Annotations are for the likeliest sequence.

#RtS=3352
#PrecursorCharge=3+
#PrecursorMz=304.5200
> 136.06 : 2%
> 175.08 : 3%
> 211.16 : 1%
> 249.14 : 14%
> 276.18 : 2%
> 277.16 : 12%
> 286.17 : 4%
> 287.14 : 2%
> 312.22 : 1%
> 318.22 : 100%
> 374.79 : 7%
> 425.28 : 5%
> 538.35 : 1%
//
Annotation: 318.22 is y5++ | 249.14 is a2 | 277.16 is b2 | 374.79 is y6++ | 425.28 is y3 | 175.08 is y1 | 538.35 is y4 | 312.22 is y2
Sequence: YLPLLHR - 99%
Elemental formula: C44H70N12O9
Calculated monoisotopic mass: 910.5389 Da
Intensity explained: 93%
Bond coverage: 6 of 6
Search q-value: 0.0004
From protein: Oligopeptidase F (NWMN_0870, A0A0H3KBV6)
Taxon: Staphylococcus aureus
Neutral mass: 910.538 Da

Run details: In terms of species, the sample is from Staphylococcus aureus subsp. aureus str. Newman. Peptides were generated by digestion with trypsin. The technique used to fragment the peptides was CID. Fragment masses are of low resolution, good to about 0.5 m/z.